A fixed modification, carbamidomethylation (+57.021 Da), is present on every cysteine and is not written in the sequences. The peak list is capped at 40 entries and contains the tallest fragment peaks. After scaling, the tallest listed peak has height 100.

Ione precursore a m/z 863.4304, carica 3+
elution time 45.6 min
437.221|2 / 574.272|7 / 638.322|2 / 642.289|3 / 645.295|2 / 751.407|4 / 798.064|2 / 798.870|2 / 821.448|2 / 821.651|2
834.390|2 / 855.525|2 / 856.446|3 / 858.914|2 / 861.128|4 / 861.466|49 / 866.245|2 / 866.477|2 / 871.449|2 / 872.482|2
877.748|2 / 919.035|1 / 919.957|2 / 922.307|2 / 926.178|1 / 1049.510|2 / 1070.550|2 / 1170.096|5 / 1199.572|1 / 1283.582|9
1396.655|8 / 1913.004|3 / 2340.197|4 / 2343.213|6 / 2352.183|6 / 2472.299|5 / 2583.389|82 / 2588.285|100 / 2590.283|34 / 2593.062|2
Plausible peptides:
- HVEAHDETLNHIAEAVAIFSQTR - 0.90
Mods: none; Monoisotopic mass: 2587.2779 Da; Precursor mass error: -3.3 ppm; Explained intensity: 37%; Backbone bonds with an ion: 8 of 22; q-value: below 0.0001; Source protein: Sensor protein DivL (divL, Q9RQQ9); Location: 274-296; Taxon: Caulobacter vibrioides; Precursor neutral mass: 2587.269 Da; Residues the ladder does not order: H1-H5, D6-H11, A13-E14, V16-A17, S20-R23
Peak identities:
638.322	y5
751.407	y6
574.272	b5
1283.582	b11
642.289	b11²⁺
1396.655	b12
798.870	b14²⁺
834.390	b15²⁺
1049.510	b19²⁺
2588.285	parent

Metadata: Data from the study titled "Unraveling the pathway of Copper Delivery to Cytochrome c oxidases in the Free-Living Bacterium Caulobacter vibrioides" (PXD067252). Taxonomy: Caulobacter vibrioides NA1000. Sample details: strain: NA1000; material: whole cells. Protein digestion was performed with trypsin. Which instrument? timsTOF Pro.